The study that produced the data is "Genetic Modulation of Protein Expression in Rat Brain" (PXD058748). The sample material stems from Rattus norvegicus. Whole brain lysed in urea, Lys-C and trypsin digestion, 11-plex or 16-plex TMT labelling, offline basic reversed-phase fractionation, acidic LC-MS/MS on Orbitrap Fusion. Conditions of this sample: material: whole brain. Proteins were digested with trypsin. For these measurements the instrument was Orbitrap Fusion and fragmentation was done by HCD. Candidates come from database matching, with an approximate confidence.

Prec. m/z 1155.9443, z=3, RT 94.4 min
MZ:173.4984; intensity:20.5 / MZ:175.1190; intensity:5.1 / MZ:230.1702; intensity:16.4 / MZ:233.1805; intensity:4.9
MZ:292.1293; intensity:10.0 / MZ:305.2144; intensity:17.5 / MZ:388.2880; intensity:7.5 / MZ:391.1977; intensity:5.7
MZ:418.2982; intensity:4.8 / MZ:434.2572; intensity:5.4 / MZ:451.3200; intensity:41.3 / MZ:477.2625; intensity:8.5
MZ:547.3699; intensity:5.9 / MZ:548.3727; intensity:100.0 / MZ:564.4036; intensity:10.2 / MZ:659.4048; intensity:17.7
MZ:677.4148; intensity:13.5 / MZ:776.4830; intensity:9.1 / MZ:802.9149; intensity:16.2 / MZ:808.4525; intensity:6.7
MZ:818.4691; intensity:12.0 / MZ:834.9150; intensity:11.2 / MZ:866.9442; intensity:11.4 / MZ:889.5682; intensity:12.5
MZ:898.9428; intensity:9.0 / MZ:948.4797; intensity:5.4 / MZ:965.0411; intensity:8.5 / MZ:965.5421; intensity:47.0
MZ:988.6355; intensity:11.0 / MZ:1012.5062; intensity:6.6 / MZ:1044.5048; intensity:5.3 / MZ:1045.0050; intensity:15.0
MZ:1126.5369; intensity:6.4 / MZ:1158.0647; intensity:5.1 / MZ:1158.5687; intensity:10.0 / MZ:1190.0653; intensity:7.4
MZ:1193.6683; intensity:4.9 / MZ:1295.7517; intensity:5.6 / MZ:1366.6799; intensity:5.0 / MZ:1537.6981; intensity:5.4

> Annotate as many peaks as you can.
451.3200 (y1), 548.3727 (y2), 677.4148 (y3), 776.4830 (y4), 889.5682 (y5), 988.6355 (y6), 434.2572 (b1), 818.4691 (b4), 834.9150 (b11++), 898.9428 (b12++), 1044.5048 (b14++), 1190.0653 (b16++), 659.4048 (y3-H2O), 292.1293 (int QY), 391.1977 (int YQV), 305.2144 (tag ion)

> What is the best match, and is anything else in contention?
[TMTpro]-ERLDQLFEM[Oxidation]ADQYQYQVVLVEPK[TMTpro] (confidence 99%)

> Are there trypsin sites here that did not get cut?
Count: 1. Location: after R2.

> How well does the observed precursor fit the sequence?
Theory gives m/z 1155.9455; the error is then -1.0 ppm.

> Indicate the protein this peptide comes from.
2',3'-cyclic-nucleotide 3'-phosphodiesterase (Cnp, P13233), residues 128 to 150.